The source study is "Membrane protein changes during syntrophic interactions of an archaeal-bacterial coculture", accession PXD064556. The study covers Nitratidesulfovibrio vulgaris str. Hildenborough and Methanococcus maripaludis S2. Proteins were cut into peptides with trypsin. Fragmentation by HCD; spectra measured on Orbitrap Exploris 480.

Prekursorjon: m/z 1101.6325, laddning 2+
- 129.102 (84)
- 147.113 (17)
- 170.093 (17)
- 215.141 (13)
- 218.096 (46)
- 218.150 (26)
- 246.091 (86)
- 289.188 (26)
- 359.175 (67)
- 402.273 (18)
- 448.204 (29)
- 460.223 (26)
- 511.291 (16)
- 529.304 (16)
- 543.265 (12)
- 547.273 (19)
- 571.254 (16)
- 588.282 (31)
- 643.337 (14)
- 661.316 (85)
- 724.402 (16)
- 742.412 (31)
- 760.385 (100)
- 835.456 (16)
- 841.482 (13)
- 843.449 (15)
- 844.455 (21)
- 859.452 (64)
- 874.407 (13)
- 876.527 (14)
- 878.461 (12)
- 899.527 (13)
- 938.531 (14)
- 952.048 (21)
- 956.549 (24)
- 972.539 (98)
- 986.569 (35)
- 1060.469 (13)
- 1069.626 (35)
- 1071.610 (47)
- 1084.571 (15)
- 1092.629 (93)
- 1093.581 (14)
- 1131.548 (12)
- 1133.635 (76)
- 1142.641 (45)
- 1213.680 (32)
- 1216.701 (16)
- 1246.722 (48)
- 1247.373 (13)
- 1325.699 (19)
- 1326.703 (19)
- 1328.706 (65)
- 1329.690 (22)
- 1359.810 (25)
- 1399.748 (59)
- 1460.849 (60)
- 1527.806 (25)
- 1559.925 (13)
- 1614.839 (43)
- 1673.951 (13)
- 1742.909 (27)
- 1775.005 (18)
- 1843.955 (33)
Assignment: EGIKTNVTLIFSANQALLAAK
ID confidence: about even
Other contenders: EGIKTNVTLIFSANQALIAAK (about even)
Precursor neutral mass: 2201.250 Da
Explained peaks (top candidate):
| m/z | ion |
|---|---|
| 1092.63 | p-H2O++ |
| 129.10 | y1-H2O |
| 1133.64 | y11 |
| 1460.85 | y14 |
| 1246.72 | y12 |
| 986.57 | y10 |
| 1069.63 | b10 |
| 742.41 | b7 |
| 218.15 | y2 |
| 289.19 | y3 |
| 1359.81 | y13 |
| 956.55 | b9 |
| 844.46 | b16++ |
| 952.05 | y18++ |
| 402.27 | y4 |
| 1775.01 | y17 |
| 147.11 | y1 |
| 511.29 | b5-H2O |
| 724.40 | b7-H2O |
| 835.46 | b16-H2O++ |
| 529.30 | b5 |
| 1216.70 | b11 |
| 843.45 | b8 |
| 938.53 | b9-H2O |
| 643.34 | b6 |
| 1673.95 | y16 |
| 1559.93 | y15 |
| 899.53 | y9 |
Probable co-eluting peptide: NMITGASQADAAVLVVNVDDAK (2+, m/z 1101.56): b2 246.09, b3 359.18, y4 448.20, b4 460.22, y5 547.27, b6 588.28, y6 661.32, y7 760.39, y8 859.45, b9 874.41, y9 972.54, b11 1060.47, y10 1071.61, y11 1142.64, y12 1213.68, y13 1328.71, y14 1399.75, y15 1527.81, y16 1614.84, y19 1843.96